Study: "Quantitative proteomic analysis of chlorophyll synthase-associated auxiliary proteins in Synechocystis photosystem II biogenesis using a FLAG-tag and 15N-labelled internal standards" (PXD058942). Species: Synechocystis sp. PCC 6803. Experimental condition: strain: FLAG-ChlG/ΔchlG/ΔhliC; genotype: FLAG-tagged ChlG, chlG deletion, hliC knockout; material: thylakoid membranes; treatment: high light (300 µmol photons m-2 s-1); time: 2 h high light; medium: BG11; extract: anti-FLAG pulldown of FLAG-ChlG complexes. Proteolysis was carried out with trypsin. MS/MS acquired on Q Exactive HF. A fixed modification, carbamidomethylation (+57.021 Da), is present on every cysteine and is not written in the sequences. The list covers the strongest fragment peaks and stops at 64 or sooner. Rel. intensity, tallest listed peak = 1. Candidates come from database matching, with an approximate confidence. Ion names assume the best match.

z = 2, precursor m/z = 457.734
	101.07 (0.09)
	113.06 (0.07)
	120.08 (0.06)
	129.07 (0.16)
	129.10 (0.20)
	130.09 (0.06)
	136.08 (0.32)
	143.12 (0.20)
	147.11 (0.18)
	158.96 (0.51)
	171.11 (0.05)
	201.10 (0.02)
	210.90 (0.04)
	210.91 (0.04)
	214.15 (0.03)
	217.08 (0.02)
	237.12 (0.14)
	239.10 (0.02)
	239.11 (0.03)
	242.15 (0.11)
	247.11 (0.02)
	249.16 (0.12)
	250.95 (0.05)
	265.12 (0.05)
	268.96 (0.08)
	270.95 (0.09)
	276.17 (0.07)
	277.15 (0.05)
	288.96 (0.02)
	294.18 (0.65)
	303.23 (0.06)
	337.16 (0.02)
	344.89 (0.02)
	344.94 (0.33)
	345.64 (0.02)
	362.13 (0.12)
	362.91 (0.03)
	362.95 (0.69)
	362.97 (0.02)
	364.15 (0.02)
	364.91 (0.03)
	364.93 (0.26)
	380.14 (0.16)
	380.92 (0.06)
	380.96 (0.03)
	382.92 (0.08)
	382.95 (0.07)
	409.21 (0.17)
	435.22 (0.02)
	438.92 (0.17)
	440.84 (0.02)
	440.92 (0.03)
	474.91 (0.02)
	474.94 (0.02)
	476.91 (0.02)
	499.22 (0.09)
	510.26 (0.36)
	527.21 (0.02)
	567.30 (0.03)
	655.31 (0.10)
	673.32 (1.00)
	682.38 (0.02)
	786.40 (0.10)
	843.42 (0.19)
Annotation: {"101.07": "a2", "120.08": "imm F", "129.07": "b2", "129.10": "y1-H2O", "130.09": "y1-NH3", "136.08": "imm Y", "143.12": "int(GI-CO)", "147.11": "y1", "171.11": "int(GI)", "214.15": "a3", "217.08": "int(TD)", "237.12": "int(YT-CO)", "242.15": "b3", "247.11": "int(YT-H2O)", "265.12": "int(YT)", "276.17": "y2-H2O", "277.15": "y2-NH3", "294.18": "y2", "337.16": "y5++", "362.13": "int(YTD-H2O)", "364.15": "int(TDF)", "380.14": "int(YTD)", "409.21": "y3", "435.22": "int(GIYT)", "510.26": "y4", "527.21": "int(YTDF)", "655.31": "y5-H2O", "673.32": "y5", "786.40": "y6", "843.42": "y7"}
Best match: AGIYTDFK
Reliability: confident
Other possibilities: -
Modifications: none
Theoretical neutral mass: 913.4545 Da
Share of listed intensity explained: 60%
Protein: Small ribosomal subunit protein bS21 (rpsU, P48949)
Precursor neutral mass: 913.453 Da
Residues the ladder does not order: none